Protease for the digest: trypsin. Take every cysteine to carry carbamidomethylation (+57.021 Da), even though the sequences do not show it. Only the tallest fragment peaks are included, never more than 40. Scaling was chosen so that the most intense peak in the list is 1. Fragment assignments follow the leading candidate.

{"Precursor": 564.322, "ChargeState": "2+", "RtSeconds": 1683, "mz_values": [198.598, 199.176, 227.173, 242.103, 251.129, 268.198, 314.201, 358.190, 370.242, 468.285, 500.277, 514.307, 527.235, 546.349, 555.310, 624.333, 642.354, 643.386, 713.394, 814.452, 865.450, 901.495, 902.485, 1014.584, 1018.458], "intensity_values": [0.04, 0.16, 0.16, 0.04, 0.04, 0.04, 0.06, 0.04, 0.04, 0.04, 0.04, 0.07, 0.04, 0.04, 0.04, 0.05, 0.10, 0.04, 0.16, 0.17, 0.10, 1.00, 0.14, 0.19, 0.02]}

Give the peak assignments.
y3 +PLE 358.190
y4 +R 514.307
y5 +Q 642.354
y6 +A 713.394
y7 +T 814.452
y8 +S 901.495
y9 +L 1014.584
b2 +IL 227.173
b3 +S 314.201
y5-H2O 624.333
b5-H2O 468.285
a2 199.176
parent-H2O++ 555.310
y8 isotope 902.485

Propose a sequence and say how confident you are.
ILSTAQRPLE, probability 99%

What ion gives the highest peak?
Assignment for m/z 901.495: y8, i.e. the last 8 residues (STAQRPLE), charge 1+.

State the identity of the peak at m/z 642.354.
m/z 642.354 = y5; the last 5 residues (QRPLE), charge 1+.

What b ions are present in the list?
b2 and b3.